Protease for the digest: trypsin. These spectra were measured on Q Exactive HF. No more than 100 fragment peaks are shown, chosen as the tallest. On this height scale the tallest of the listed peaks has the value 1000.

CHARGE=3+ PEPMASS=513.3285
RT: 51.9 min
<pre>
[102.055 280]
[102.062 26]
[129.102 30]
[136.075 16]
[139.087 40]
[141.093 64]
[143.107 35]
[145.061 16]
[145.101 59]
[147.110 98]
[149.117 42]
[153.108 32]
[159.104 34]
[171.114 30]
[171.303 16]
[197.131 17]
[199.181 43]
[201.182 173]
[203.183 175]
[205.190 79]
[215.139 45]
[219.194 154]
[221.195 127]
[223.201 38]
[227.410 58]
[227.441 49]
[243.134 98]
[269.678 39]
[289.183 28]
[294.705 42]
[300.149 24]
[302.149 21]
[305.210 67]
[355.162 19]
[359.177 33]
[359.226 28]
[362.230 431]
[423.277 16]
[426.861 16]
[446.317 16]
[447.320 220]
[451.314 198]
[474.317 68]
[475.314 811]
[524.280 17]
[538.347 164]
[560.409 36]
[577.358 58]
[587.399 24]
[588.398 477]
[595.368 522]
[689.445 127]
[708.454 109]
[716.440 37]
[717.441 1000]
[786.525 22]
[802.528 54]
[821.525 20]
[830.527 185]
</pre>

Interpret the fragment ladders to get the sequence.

The precursor, m/z 513.3285 with charge state 3+, has neutral mass 1536.964 Da.

y series, read from the C-terminus, starting from water plus a proton (19.018):
y1 451.314: +432.296 = K(+304.21)
y2 538.347: +87.033 = S
y3 595.368: +57.021 = G
y4 708.454: +113.086 = L/I
y5 821.525: +113.071 = L/I
What is left from the last y ion to MH+: 716.45 = an unresolved gap

b ladder, read from the N-terminal end, beginning with a proton (1.007):
b1 362.230: +361.223 = G with the terminal +304.21
b2 475.314: +113.084 = L/I
b3 588.398: +113.084 = L/I
b4 717.441: +129.043 = E
b5 830.527: +113.086 = L/I

The peptide in the match is [+304.2054]-GIIELLGSK[+304.2054], at 1536.970 Da by calculation. Caveat: nothing in these steps tells L from I.

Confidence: near certain, 99%
Peak annotations:
  717.441 b4
  475.314 b2
  595.368 y3
  588.398 b3
  362.230 b1
  102.055 Imm-E
  447.320 a2
  451.314 y1
  830.527 b5
  538.347 y2
  689.445 a4
  708.454 y4
  243.134 int IE
  305.210 tag ion
  577.358 y3-H2O
  802.528 a5
  215.139 int IE-CO
  269.678 y2²⁺
  560.409 a3
  289.183 y3-H2O²⁺
  821.525 y5
  145.061 int GS